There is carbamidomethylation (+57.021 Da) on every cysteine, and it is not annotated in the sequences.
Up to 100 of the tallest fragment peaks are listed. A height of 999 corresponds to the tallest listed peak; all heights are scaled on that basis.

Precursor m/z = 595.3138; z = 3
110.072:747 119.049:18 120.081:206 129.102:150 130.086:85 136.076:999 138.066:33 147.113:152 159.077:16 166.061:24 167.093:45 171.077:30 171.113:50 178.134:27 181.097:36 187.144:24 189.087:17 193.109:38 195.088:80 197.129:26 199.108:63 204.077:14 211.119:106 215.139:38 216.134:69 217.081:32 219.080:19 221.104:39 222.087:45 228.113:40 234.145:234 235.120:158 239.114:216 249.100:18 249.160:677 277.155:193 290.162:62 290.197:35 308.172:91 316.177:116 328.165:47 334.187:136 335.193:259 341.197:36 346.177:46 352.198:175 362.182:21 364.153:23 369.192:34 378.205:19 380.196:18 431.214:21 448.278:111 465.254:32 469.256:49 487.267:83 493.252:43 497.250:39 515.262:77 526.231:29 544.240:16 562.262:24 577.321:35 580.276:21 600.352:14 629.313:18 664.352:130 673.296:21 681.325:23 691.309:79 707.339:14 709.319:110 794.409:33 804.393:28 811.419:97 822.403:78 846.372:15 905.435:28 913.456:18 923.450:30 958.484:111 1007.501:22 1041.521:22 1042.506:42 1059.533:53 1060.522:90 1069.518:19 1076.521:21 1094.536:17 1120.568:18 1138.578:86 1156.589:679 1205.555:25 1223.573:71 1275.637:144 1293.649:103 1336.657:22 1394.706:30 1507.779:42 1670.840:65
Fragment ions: imm(H) (110.072); imm(F) (120.081); y1-H2O (129.102); y1-NH3 (130.086); imm(Y) (136.076); y1 (147.113); int TS-H2O (171.077); int PT-CO (171.113); int PT-H2O (181.097); int LT-CO (187.144); int TS (189.087); int LT-H2O (197.129); int PT (199.108); int TH-CO (211.119); int LT (215.139); y2-H2O (216.134); int SE (217.081); int TH-H2O (221.104); y2 (234.145); int HP (235.120); int TH (239.114); a2 (249.160); b2 (277.155); int PTF-H2O (328.165); int LTH-H2O (334.187); y3 (335.193); int PTF (346.177); int LTH (352.198); int FSE (364.153); int YLT (378.205); int SEIT (431.214); y4 (448.278); int YLTH (515.262); y5 (577.321); int PTFFS (580.276); y6 (664.352); int PTFFSE (709.319); y7 (811.419); y8 (958.484); y9-H2O (1041.521); y9-NH3 (1042.506); y9 (1059.533); y10-H2O (1138.578); y10 (1156.589); y11-H2O (1275.637); y11 (1293.649); b11 (1336.657); y12 (1394.706); y13 (1507.779); y14 (1670.840)
Shortlist:
* IYLTHPTFFSEITSK: almost certain
Calculated mass: 1782.9192 Da

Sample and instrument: The study covers Spodoptera frugiperda and Trichoplusia ni. Proteins were cut into peptides with trypsin. The peak lists were processed by MaxQuant, which moves fragments of known charge to their 1+ m/z.